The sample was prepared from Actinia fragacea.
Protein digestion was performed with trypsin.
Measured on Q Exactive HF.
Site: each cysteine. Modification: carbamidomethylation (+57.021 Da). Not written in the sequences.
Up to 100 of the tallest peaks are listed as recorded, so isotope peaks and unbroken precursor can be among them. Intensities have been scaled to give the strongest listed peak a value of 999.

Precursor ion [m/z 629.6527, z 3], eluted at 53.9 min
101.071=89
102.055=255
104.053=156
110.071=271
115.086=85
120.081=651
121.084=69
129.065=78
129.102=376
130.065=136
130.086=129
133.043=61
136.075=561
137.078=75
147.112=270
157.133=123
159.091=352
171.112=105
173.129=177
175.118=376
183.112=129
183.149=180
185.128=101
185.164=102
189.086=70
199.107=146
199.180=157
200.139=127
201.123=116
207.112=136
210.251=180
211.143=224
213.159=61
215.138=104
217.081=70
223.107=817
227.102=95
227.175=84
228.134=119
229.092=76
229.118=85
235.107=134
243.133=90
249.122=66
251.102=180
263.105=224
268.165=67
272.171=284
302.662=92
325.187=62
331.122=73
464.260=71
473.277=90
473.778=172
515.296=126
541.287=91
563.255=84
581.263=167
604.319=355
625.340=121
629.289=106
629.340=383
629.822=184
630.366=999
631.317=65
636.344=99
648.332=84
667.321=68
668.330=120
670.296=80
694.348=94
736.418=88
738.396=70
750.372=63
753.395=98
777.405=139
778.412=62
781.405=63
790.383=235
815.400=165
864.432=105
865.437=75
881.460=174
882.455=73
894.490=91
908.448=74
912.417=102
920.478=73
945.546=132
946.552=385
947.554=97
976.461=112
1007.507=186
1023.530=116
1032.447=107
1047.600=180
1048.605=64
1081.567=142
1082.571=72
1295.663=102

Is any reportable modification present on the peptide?
No, there is none to report.

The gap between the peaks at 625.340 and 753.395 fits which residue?
For a gap of 128.055, the match is glutamine (Q), with residue mass 128.059.

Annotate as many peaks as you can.
y1 = 175.118; y5 = 625.340; y6 = 753.395; y7 = 881.460; y9 = 1081.567; y9++ = 541.287; y11 = 1295.663; y11++ = 648.332; b2 = 251.102; y7-NH3 = 864.432; a2 = 223.107; immonium Q = 101.071; immonium E = 102.055; immonium H = 110.071; immonium Y = 136.075; immonium Y M+1 = 137.078; y7-NH3 M+1 = 865.437; y7 M+1 = 882.455; y9 M+1 = 1082.571

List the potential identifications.
SYNNLDVTVQQALEHR [0.99]
Apparently also in the isolation window: HNVLMSTEWGEPNAFR, charge 3, m/z 629.97; its peaks: b4 = 464.260; y5 = 604.319; y7 = 790.383; b8 = 912.417; y8 = 976.461